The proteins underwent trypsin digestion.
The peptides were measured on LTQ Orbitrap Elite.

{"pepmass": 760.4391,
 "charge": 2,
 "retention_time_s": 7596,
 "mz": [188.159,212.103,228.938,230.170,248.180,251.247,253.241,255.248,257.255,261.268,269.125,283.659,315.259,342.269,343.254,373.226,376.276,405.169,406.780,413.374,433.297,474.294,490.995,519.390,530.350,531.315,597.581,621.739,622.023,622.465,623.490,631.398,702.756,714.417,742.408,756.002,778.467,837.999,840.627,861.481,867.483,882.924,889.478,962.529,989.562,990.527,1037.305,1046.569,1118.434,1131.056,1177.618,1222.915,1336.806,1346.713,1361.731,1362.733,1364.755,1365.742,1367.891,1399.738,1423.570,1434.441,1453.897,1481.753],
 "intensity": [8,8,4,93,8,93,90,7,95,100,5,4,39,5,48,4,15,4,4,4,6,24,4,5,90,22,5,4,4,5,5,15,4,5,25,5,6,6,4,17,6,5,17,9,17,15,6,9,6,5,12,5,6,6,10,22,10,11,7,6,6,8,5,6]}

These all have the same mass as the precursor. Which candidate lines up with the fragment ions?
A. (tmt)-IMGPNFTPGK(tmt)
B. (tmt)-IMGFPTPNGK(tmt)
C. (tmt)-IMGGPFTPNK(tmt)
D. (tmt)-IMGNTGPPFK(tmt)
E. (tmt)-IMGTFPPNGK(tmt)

The answer is A. Matched b and y ions: 13 for A, 9 for B, 7 for C, 7 for D and 8 for E.

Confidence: very high, 99%
Peak assignments: 230.170 [tag ion] | 269.125 [internal-GPN] | 315.259 [a1] | 343.254 [b1] | 376.276 [y1] | 433.297 [y2] | 474.294 [b2] | 530.350 [y3] | 531.315 [b3] | 631.398 [y4] | 714.417 [a5] | 742.408 [b5] | 778.467 [y5] | 861.481 [a6] | 889.478 [b6] | 962.529 [a7] | 989.562 [y7] | 990.527 [b7] | 1177.618 [y9]